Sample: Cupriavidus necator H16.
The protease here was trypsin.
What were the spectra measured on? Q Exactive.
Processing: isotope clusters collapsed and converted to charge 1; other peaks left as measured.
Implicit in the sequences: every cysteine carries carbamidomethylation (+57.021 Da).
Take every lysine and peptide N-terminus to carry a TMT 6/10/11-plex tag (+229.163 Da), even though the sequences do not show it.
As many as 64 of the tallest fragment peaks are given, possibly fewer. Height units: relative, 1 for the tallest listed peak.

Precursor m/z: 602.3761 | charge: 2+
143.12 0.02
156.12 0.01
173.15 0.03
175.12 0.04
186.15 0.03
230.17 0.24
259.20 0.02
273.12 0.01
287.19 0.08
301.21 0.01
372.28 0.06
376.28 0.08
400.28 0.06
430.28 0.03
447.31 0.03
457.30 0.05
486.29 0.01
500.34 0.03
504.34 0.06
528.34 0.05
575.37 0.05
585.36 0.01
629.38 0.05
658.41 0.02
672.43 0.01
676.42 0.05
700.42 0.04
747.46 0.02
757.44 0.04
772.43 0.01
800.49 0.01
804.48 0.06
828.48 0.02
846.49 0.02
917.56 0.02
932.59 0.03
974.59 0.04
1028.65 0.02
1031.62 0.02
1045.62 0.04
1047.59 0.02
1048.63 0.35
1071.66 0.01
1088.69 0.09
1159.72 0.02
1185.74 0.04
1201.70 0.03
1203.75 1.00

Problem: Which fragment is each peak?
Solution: 376.28 y1 | 447.31 y2 | 504.34 y3 | 575.37 y4 | 676.42 y5 | 747.46 y6 | 804.48 y7 | 917.56 y8 | 287.19 b1 | 400.28 b2 | 457.30 b3 | 528.34 b4 | 629.38 b5 | 700.42 b6 | 757.44 b7 | 828.48 b8 | 658.41 y5-H2O | 259.20 a1 | 372.28 a2 | 500.34 a4 | 672.43 a6 | 800.49 a8 | 1203.75 precursor | 230.17 tag ion

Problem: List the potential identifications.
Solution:
  GLGATAGAK 99%

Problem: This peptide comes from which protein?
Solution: Large ribosomal subunit protein uL15 (rplO, Q0K638), residues 124 to 132.

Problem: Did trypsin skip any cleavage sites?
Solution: None present.